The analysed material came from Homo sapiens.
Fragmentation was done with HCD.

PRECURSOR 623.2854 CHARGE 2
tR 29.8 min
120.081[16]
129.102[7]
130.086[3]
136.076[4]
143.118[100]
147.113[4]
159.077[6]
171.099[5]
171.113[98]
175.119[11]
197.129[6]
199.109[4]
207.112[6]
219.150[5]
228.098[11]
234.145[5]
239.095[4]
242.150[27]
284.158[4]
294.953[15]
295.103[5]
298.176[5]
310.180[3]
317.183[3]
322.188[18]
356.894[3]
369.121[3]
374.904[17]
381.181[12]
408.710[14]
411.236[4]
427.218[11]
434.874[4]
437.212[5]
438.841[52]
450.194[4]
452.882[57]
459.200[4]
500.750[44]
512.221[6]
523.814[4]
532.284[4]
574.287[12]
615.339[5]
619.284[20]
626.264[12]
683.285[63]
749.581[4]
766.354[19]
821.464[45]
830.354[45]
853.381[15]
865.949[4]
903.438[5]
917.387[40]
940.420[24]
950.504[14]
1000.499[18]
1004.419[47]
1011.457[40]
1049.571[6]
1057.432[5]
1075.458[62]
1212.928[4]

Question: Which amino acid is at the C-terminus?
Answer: K = lysine.

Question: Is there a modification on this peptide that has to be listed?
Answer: The answer is yes: oxidation on M10.

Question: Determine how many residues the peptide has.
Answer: Peptide length = 12 residues.

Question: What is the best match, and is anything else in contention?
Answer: {"AVASSFGNMM(ox)SK": "95%"}

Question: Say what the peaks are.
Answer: 147.113 y1 +K, 234.145 y2 +S, 381.181 y3 +M(ox), 512.221 y4 +M, 626.264 y5 +N, 683.285 y6 +G, 830.354 y7 +F, 917.387 y8 +S, 459.200 y8(2+), 1004.419 y9 +S, 1075.458 y10 +A, 171.113 b2 +AV, 242.150 b3 +A, 129.102 y1-H2O, 130.086 y1-NH3, 317.183 y3-CH4SO, 619.284 y6-CH4SO, 766.354 y7-CH4SO, 450.194 y8-H2O(2+), 940.420 y9-CH4SO, 1011.457 y10-CH4SO, 143.118 a2, 159.077 int(AS), 120.081 imm. F

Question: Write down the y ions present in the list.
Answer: y1, y2, y3, y4, y5, y6, y7, y8, y9 and y10.

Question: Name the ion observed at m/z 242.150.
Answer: The peak at m/z 242.150 belongs to b3, i.e. the first 3 residues (AVA), charge 1+.

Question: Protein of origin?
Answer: Pantothenate kinase 1 (PANK1, Q8TE04), residues 492 to 503 (shared; other genes: 1).